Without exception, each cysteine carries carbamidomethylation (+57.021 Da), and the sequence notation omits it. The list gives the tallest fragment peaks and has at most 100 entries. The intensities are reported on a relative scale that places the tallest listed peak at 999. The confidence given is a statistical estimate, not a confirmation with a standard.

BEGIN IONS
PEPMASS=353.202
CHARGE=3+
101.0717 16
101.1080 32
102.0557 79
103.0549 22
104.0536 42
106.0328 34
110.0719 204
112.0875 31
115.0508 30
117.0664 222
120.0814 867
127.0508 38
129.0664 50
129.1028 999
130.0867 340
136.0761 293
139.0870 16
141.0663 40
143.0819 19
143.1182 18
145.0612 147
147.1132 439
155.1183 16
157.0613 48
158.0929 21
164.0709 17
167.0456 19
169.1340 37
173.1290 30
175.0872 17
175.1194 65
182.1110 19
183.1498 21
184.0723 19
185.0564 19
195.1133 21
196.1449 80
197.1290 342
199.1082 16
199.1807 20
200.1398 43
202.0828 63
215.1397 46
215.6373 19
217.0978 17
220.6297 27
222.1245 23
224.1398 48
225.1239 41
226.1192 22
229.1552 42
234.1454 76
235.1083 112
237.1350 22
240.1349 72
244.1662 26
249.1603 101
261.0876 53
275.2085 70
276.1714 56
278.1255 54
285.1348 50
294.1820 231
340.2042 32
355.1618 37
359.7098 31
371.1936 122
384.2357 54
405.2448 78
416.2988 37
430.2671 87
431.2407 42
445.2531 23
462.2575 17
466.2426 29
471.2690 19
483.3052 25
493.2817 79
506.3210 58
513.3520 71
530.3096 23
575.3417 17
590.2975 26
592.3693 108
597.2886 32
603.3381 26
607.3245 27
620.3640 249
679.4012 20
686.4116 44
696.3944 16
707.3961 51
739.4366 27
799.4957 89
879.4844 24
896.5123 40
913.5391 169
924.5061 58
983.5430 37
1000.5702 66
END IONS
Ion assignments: 147.1132 = y1, 294.1820 = y2, 431.2407 = y3, 530.3096 = y4, 686.4116 = y5, 799.4957 = y6, 913.5391 = y7, 1000.5702 = y8, 145.0612 = b2, 129.1028 = y1-H2O, 130.0867 = y1-NH3, 276.1714 = y2-H2O, 896.5123 = y7-NH3, 983.5430 = y8-NH3, 127.0508 = b2-H2O, 355.1618 = b4-NH3, 117.0664 = a2, 384.2357 = internal-NLR, 471.2690 = internal-SNLR, 483.3052 = internal-NLRV, 506.3210 = internal-LRVH, 101.1080 = imm(K), 110.0719 = imm(H), 112.0875 = imm(R-NH3), 120.0814 = imm(F)
Match: GSNLRVHFK (prob. 99%)
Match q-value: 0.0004
Protein match: Large ribosomal subunit protein uL22 (Rpl17, Q9CPR4)
Residues: 19-27
Species: Mus musculus
Order not fixed by the main ion series: none

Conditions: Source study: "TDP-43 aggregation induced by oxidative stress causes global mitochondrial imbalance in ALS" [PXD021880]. Species of origin: Mus musculus. The sample was digested using trypsin. Instrument = Q Exactive HF. Note that fragments of known charge are reported as if singly charged.